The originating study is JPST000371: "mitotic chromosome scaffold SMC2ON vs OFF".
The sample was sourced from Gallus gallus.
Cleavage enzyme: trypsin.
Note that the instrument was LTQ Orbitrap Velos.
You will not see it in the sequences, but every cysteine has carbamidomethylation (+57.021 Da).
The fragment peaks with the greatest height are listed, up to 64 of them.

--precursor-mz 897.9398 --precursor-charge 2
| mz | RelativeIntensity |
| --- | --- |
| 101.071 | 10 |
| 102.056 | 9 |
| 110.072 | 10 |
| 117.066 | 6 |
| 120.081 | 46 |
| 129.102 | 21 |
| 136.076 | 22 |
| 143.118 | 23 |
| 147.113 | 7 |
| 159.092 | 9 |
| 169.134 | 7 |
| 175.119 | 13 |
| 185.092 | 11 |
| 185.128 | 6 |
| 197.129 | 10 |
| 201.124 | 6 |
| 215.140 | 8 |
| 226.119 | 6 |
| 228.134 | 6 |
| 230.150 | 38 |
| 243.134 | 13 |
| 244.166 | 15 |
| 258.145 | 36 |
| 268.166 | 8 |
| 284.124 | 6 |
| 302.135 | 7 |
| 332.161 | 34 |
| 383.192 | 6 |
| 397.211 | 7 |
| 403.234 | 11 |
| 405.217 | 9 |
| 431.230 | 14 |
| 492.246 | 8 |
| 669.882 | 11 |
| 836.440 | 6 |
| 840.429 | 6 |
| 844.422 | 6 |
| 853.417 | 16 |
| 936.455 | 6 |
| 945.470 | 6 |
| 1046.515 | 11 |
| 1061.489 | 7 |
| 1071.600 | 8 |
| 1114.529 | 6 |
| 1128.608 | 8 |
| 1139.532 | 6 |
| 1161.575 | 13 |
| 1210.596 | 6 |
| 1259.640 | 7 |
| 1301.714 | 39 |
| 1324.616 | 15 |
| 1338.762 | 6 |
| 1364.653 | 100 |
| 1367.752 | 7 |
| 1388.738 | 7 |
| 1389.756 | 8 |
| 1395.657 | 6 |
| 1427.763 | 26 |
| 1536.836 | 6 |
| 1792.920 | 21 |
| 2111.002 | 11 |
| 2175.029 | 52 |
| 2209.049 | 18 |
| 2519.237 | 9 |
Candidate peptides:
- SPFVPQMGDEVIYFR[+10.0083] (prob. 50%)
- anything else (prob. 50%)
Precursor neutral mass: 1793.865 Da
Ion assignments: 185.13 y1; 836.44 y6; 1139.53 y9; 1364.65 y11; 185.09 b2; 332.16 b3; 431.23 b4; 403.23 a4; 101.07 immonium Q; 102.06 immonium E; 120.08 immonium F; 136.08 immonium Y